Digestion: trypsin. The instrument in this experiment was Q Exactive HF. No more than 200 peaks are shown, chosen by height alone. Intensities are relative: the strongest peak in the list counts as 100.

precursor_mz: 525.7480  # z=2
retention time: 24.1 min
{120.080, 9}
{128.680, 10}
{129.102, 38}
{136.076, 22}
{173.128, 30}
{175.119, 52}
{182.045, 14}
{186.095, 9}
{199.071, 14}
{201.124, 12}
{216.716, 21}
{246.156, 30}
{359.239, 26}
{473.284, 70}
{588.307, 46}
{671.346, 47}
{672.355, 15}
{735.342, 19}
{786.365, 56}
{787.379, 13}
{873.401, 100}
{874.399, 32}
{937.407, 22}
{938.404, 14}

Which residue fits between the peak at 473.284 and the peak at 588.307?
The peaks are 115.023 apart, matching aspartate (D) with residue mass 115.027.

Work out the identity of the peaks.
175.119 (y1 +R), 246.156 (y2 +A), 359.239 (y3 +L), 473.284 (y4 +N), 588.307 (y5 +D), 735.342 (y6 +M[Oxidation]), 937.407 (y8 +SD), 201.124 (b2 +IS), 671.346 (y6-CH4SO), 873.401 (y8-CH4SO), 173.128 (a2), 672.355 (y6-CH4SO iso1), 874.399 (y8-CH4SO iso1), 938.404 (y8 iso1)

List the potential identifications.
ISDM[Oxidation]DNLAR (prob. 0.99)

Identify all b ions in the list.
b2.

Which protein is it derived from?
Uncharacterized protein (IFM53868_10435, A0ABQ1BE69, Aspergillus udagawae), residues 27 to 35; number of other genes with the same peptide: 5.

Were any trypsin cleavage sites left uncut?
Count: 0.